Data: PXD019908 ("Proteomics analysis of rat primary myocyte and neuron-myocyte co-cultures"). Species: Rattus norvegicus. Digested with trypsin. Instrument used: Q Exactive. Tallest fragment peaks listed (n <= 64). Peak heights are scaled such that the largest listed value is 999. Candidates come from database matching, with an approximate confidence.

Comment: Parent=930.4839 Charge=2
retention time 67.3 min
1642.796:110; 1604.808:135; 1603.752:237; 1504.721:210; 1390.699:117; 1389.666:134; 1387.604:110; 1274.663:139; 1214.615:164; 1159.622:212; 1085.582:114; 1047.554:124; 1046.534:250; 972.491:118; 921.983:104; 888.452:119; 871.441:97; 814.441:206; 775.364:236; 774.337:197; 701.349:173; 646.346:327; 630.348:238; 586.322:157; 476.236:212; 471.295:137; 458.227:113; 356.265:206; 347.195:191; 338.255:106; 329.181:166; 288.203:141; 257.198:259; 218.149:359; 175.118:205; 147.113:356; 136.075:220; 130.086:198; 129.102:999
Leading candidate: KKVDDDLGTIEGLEEAK
Assignment confidence: secure
Chemical formula: C79H134N20O31
Theoretical neutral mass: 1858.9524 Da
Precursor error: +0.5 ppm
Matched intensity: 78%
Backbone bonds with an ion: 14 of 16
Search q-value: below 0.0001
Precursor neutral mass: 1858.953 Da
Peak annotations:
m/z 129.102: y1-H2O
m/z 130.086: y1-NH3
m/z 147.113: y1
m/z 218.149: y2
m/z 257.198: b2
m/z 329.181: y3-H2O
m/z 338.255: b3-H2O
m/z 347.195: y3
m/z 356.265: b3
m/z 458.227: y4-H2O
m/z 471.295: b4
m/z 476.236: y4
m/z 586.322: b5
m/z 646.346: y6
m/z 701.349: b6
m/z 814.441: b7
m/z 871.441: b8
m/z 888.452: y8
m/z 921.983: prec-NH3^2+
m/z 972.491: b9
m/z 1046.534: y10
m/z 1085.582: b10
m/z 1159.622: y11
m/z 1214.615: b11
m/z 1274.663: y12
m/z 1389.666: y13
m/z 1504.721: y14
m/z 1603.752: y15
m/z 1642.796: b15